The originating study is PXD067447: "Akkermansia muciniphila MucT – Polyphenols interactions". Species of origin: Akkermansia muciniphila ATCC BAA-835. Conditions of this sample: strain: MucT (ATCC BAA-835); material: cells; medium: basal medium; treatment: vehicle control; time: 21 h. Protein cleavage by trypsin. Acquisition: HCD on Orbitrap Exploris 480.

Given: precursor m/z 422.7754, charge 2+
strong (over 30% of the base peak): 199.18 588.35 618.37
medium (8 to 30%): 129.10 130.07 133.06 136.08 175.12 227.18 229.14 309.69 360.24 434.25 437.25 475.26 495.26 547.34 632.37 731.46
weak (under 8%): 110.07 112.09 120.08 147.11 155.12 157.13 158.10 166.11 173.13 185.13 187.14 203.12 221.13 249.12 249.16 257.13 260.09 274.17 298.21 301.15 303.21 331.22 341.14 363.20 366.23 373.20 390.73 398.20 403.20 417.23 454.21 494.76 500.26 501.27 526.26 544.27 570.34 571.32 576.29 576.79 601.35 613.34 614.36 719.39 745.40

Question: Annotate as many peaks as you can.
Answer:
- y1, 175.12
- y2, 303.21
- y3, 434.25
- y4, 547.34
- y4^2, 274.17
- y5, 618.37
- y5^2, 309.69
- y6, 731.46
- y6^2, 366.23
- b2, 227.18
- b3, 298.21
- y3-NH3, 417.23
- y5-NH3, 601.35
- a2, 199.18
- internal-IA-CO, 157.13
- internal-IA, 185.13
- immonium R-NH3, 112.09

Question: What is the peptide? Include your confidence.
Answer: LIAIMKR (99%)